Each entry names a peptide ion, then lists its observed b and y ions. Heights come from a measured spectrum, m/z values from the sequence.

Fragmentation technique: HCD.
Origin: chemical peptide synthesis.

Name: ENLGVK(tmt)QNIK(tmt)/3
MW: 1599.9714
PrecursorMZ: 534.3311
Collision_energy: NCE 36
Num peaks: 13
244.093 37 b2
357.177 3 b3
376.276 100 y1
414.198 4 b4
489.360 39 y2
544.863 81 y5²⁺
594.397 17 y6²⁺
603.403 36 y3
622.908 89 y7²⁺
679.450 28 y8²⁺
731.461 23 y4
736.472 2 y9²⁺
870.525 5 b6

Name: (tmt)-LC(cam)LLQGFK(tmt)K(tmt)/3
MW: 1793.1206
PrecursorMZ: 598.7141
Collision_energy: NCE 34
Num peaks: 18
343.254 44 b1
367.270 9 y2²⁺
376.276 22 y1
440.805 12 y3²⁺
469.315 43 y4²⁺
503.285 23 b2
533.345 41 y5²⁺
589.887 43 y6²⁺
616.369 31 b3
646.429 33 y7²⁺
709.933 21 b8²⁺
726.444 100 y8²⁺
729.453 26 b4
733.534 10 y2
857.512 13 b5
914.533 5 b6
937.624 11 y4
1065.682 6 y5

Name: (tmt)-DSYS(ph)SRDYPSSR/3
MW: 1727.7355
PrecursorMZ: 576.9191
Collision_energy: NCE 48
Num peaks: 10
175.119 100 y1
223.622 7 y4²⁺
262.151 16 y2
345.197 53 b1
349.183 19 y3
432.229 40 b2
446.236 80 y4
595.292 9 b3
609.299 65 y5
724.326 15 y6